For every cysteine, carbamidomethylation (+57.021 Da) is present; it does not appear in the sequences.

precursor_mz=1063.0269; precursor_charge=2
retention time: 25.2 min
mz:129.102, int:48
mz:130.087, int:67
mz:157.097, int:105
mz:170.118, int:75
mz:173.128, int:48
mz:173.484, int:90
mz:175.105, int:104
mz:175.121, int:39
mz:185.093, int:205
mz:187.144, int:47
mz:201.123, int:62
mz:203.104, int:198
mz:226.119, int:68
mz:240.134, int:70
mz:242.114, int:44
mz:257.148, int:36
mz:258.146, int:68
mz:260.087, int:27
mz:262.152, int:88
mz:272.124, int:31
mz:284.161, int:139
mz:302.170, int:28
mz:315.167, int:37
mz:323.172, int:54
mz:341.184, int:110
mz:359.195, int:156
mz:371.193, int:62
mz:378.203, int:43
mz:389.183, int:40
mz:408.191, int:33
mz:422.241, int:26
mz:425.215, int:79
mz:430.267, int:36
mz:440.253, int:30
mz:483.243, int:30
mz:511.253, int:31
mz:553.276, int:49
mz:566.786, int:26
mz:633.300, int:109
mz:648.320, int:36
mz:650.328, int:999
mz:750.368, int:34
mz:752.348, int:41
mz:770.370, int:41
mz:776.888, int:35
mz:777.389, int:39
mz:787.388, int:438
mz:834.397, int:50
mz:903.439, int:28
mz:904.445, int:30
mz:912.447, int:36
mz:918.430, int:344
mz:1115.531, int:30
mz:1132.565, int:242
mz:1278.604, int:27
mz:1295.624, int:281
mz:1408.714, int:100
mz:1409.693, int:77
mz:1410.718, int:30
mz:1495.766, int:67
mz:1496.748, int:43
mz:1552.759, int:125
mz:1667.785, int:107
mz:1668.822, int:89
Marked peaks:
175.121  y1 +R
262.152  y2 +S
425.215  y3 +Y
553.276  y4 +Q
650.328  y5 +P
787.388  y6 +H
918.430  y7 +M
1132.565  y8 +K(hib)
1295.624  y9 +Y
648.320  y9++
1408.714  y10 +L
1552.759  y12 +GS
776.888  y12++
1667.785  y13 +D
834.397  y13++
912.447  y15++ +GV
203.104  b2 +TT
302.170  b3 +V
359.195  b4 +G
408.191  y3-NH3
633.300  y5-NH3
770.370  y6-NH3
1115.531  y8-NH3
1278.604  y9-NH3
903.439  y15-H2O++
185.093  b2-H2O
284.161  b3-H2O
341.184  b4-H2O
440.253  b5-H2O
175.105  a2
129.102  VG-CO internal
157.097  VG internal
173.128  TV-CO internal
201.123  TV internal
226.119  PQ internal
240.134  TVG-H2O internal
258.146  TVG internal
260.087  DGS internal
272.124  GVD internal
371.193  VGVD internal
378.203  YK(hib) internal
389.183  PQY internal
483.243  K(hib)MH internal
777.389  y12++ iso1
Candidate: TTVGVDGSLYK(hib)MHPQYSR (high, 90%)
Modifications: hydroxyisobutyrylation on K11
Elemental formula: C93H145N25O30S
Calculated mass: 2124.0310 Da
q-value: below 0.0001
Species: Mus musculus
Neutral mass: 2124.039 Da
Order not shown by the fragments: G7-S8

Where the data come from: organism=Mus musculus. The proteins had been digested by trypsin. Spectra from Q Exactive Plus, fragmentation method HCD.